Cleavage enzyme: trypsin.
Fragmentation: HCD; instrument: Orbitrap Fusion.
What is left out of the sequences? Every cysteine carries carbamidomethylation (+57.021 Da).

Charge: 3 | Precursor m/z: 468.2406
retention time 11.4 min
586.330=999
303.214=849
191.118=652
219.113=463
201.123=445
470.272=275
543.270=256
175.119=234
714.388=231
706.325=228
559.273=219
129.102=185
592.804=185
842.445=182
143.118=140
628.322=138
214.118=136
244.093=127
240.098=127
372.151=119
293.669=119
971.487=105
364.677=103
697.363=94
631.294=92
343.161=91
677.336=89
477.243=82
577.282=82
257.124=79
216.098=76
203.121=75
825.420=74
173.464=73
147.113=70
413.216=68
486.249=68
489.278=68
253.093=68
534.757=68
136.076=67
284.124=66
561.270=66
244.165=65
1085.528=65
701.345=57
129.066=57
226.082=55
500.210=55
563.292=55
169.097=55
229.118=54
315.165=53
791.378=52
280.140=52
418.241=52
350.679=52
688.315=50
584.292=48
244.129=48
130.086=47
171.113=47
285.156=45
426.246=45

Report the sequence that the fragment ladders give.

The precursor ion at m/z 468.2406 carries charge 3+, so its neutral mass is 1401.700 Da.

y-ion series, C-terminus onward, starting at 19.018 (water plus a proton):
y1 175.119: +156.101 = R
y2 303.214: +128.095 = K
y3 418.241: +115.027 = D
y4 489.278: +71.037 = A
y5 586.330: +97.052 = P
y6 714.388: +128.058 = Q
y7 842.445: +128.057 = Q
y8 971.487: +129.042 = E
y9 1085.528: +114.041 = N
End of the y ladder to MH+: 317.18 = residues left unassigned

b series, N-terminal end first, starting from the mass of a proton (1.007):
b2 219.113: +218.106 = a gap (could be A + F, in either order)
b? 561.270: +342.157 = residues left unassigned

Given the precursor mass, the b ion at 219.113 and the y ion at 1085.528 break bonds that are 99.07 apart: V

What the steps support is <gap 218.106>VNEQQPADKR; they leave the rest open.

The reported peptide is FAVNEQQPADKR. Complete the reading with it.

218.106: FA, 218.106 by calculation
The whole peptide comes to 1401.700 Da, against 1401.700 measured.

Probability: 99%
Assigned peaks:
- 143.118: int AV-CO
- 169.097: int PA
- 171.113: int AV
- 175.119: y1
- 191.118: a2
- 214.118: int VN
- 216.098: int NE-CO
- 219.113: b2
- 226.082: int NE-H2O
- 244.093: int NE
- 244.129: int DK
- 257.124: int QQ
- 284.124: int PAD
- 285.156: y5-NH3++
- 293.669: y5++
- 303.214: y2
- 315.165: int ADK
- 343.161: int VNE
- 372.151: int NEQ
- 413.216: y7-NH3++
- 418.241: y3
- 477.243: y8-H2O++
- 486.249: y8++
- 489.278: y4
- 500.210: int NEQQ
- 534.757: y9-NH3++
- 543.270: y9++
- 561.270: b5
- 584.292: y10-NH3++
- 586.330: y5
- 592.804: y10++
- 628.322: y11++
- 697.363: y6-NH3
- 714.388: y6
- 825.420: y7-NH3
- 842.445: y7
- 971.487: y8
- 1085.528: y9